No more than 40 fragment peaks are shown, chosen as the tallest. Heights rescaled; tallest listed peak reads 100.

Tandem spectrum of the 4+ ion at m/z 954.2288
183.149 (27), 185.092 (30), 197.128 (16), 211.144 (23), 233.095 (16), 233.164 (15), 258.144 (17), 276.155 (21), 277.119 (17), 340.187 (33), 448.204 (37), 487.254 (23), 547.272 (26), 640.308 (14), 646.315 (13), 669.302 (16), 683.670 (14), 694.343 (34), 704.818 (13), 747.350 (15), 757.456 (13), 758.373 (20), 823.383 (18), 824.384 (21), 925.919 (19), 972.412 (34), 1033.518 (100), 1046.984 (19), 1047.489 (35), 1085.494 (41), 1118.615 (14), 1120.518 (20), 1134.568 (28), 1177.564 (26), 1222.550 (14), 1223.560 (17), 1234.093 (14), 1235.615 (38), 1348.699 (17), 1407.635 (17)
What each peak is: y2 +EK at 276.155; y4 +GD at 448.204; y5 +V at 547.272; y6 +F at 694.343; y7 +E at 823.383; y9 +PL at 1033.518; y10 +T at 1134.568; y11 +T at 1235.615; y12 +L at 1348.699; b8 at 972.412; b9 +I at 1085.494; b10 +H at 1222.550; b12 +NA at 1407.635; b16 2+ at 925.919; b18 2+ +IE at 1046.984; b19 2+ +F at 1120.518; b19 3+ at 747.350; y2-H2O at 258.144; a2 at 233.095; int PL-CO at 183.149; int PL at 211.144; int EF at 277.119; int PLE at 340.187; int PLEF at 487.254; b18 2+ iso1 at 1047.489; b10 iso1 at 1223.560
Call: EMPAREEEIHNAKEEGIEFLLLTTPLEFVGDEK
P(correct): 99%
Modified residues: none
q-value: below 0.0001
Precursor neutral mass: 3812.886 Da

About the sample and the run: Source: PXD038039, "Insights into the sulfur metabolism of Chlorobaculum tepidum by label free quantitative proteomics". Taxon: Chlorobaculum tepidum TLS. Sample details: material: whole cell lysate; time: 40 hours post incubation. Digested with trypsin. Fragmentation was done with HCD.